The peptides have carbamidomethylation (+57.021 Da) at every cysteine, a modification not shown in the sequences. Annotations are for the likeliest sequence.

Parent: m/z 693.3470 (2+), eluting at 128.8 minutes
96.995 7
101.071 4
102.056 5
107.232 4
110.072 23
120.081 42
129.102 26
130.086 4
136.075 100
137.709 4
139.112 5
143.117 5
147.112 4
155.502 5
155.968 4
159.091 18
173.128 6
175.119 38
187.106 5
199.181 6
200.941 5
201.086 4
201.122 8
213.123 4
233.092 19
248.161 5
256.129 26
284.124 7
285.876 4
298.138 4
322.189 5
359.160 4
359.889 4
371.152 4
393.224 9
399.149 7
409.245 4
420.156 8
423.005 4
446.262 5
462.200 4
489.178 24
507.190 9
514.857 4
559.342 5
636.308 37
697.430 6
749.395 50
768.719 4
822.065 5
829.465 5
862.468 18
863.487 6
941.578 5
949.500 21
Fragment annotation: 175.119 is y1 | 322.189 is y2 | 393.224 is y3 | 636.308 is y5 | 749.395 is y6 | 862.468 is y7 | 949.500 is y8 | 173.128 is internal SL-28 | 201.086 is internal EA | 201.122 is internal SL | 462.200 is internal NEAF | 102.056 is immonium E | 120.081 is immonium F | 136.075 is immonium Y
Leading candidate: CLYSLINEAFR
Probability correct: 99%
Not ruled out: -
Modified residues: only the fixed ones
Theoretical neutral mass: 1384.6809 Da
Precursor mass error: -1.1 ppm
Explained intensity: 53%
From protein: Peroxisomal bifunctional enzyme (EHHADH, Q08426)
Location: 623-633
Organism: Homo sapiens
Precursor neutral mass: 1384.679 Da
Stretches of unproven order: C1-Y3, N7-E8

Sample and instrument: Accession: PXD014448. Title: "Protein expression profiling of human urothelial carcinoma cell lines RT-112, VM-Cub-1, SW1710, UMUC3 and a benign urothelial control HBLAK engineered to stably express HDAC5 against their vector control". The sample was taken from Homo sapiens. The study examines how stable lentiviral overexpression of HDAC5 changes the proteome of four urothelial carcinoma cell lines (RT112, VM-Cub-1, SW1710, UM-UC-3), each compared with its vector-only control. A benign immortalized urothelial cell line (HBLAK) with vector only was included as a non-cancerous reference. Recorded for this sample: strain: HBLAK; material: cultured cells; genotype: empty vector control; health: benign urothelial; medium: CnT-Prime epithelial culture medium. Proteolytic enzyme: trypsin. Measured on Q Exactive (HCD).